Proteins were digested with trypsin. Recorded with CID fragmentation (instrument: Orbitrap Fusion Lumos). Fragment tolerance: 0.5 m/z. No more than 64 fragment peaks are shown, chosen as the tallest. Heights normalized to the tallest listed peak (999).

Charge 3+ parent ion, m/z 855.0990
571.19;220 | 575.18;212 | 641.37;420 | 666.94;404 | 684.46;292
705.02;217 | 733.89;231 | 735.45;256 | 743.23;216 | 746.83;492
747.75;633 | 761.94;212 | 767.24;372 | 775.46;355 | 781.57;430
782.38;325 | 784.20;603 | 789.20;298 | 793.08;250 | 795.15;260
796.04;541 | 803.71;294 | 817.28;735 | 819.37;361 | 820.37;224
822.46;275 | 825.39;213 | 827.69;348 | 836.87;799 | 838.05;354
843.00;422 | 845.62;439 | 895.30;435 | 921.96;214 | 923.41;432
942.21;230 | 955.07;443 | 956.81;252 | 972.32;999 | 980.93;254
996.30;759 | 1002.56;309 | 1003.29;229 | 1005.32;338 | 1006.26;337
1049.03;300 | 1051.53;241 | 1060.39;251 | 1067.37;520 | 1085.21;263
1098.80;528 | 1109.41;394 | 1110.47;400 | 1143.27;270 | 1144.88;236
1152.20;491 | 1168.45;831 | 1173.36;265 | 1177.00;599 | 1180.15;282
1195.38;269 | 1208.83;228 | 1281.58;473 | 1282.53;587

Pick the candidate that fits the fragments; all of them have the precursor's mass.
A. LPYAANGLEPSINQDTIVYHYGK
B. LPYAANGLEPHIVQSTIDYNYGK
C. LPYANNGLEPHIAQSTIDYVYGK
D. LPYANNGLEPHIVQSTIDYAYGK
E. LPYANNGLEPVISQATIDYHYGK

Answer E: LPYANNGLEPVISQATIDYHYGK.

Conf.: 99%
Assigned peaks: y7 (895.30), y8 (996.30), y9 (1067.37), y10 (1195.38), y11 (1282.53), y13^2 (747.75), y18^2 (1003.29), y19^2 (1060.39), y21^2 (1177.00), b9 (972.32), b11 (1168.45), b12 (1281.58), b12^2 (641.37), b15^2 (784.20), b20^2 (1098.80), b22^2 (1208.83), b15-18^2 (775.46)